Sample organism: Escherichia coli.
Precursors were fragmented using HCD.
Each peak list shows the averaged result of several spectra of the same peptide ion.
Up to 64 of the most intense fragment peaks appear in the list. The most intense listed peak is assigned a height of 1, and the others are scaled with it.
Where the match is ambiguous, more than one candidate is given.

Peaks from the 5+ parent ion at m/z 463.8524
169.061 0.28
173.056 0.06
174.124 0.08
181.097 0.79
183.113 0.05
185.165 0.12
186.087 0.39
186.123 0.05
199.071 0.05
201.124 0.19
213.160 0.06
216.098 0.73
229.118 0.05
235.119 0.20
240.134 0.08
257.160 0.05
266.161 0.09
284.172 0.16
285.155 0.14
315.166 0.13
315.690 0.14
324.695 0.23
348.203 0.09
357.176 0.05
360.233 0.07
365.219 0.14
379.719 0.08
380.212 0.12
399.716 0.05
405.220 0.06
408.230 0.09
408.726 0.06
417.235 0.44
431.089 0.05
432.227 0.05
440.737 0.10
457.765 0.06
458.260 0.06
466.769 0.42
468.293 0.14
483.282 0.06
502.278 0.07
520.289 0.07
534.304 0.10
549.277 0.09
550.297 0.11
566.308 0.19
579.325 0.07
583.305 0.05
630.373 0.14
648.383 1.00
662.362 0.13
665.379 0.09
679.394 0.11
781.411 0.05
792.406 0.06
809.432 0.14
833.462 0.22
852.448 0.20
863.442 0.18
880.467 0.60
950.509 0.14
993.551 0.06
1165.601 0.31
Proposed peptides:
#1 TNVPHIFAIGDIVGQPM(+57.02)LAHK (firm, 98%)
Modifications: carbamidomethylation on M17
Molecular formula: C105H167N29O28S
Monoisotopic mass: 2314.2256 Da
Matched intensity: 35%
Order taken from the database: T1-N2, P4-H5, G10-D11, I12-M17, L18-A19, H20-K21
Annotated peaks: 284.172 y2+, 468.293 y4+, 216.098 b2+, 315.166 b3+, 549.277 b5+, 662.362 b6+, 809.432 b7+, 405.220 b7++, 880.467 b8+, 440.737 b8++, 993.551 b9+, 1165.601 b11+, 583.305 b11++, 266.161 y2-H2O+, 199.071 b2-NH3+, 792.406 b7-NH3+, 863.442 b8-NH3+, 432.227 b8-NH3++, 285.155 internal VGQ, 348.203 internal PHI, 357.176 internal AIGD, 566.308 internal PHIFA, 679.394 internal PHIFAI